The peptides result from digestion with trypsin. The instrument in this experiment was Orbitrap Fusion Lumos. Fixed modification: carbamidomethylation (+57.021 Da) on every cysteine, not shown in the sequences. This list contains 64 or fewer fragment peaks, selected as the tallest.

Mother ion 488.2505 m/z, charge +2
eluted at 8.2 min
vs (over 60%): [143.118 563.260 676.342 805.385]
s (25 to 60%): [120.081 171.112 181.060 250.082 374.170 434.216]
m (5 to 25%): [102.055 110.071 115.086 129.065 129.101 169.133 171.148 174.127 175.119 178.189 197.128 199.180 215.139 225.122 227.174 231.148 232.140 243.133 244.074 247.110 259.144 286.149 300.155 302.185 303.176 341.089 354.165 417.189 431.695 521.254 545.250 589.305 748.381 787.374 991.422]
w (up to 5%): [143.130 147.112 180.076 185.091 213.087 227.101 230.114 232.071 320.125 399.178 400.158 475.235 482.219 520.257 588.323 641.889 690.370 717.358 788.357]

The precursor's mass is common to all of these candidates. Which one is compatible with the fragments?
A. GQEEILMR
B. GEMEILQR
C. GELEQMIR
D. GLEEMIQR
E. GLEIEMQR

(E)
Matching the b and y ions to the spectrum gives 1 for A, 2 for B, 3 for C, 6 for D and 8 for E.

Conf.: confident, 99%
Explained peaks: 102.055 (imm(E)), 143.118 (a2), 171.112 (b2), 175.119 (y1), 215.139 (int. LE-CO), 225.122 (int. LE-H2O), 243.133 (int. LE), 286.149 (y2-NH3), 300.155 (b3), 303.176 (y2), 417.189 (y3-NH3), 434.216 (y3), 545.250 (y4-H2O), 563.260 (y4), 676.342 (y5), 787.374 (y6-H2O), 788.357 (y6-NH3), 805.385 (y6)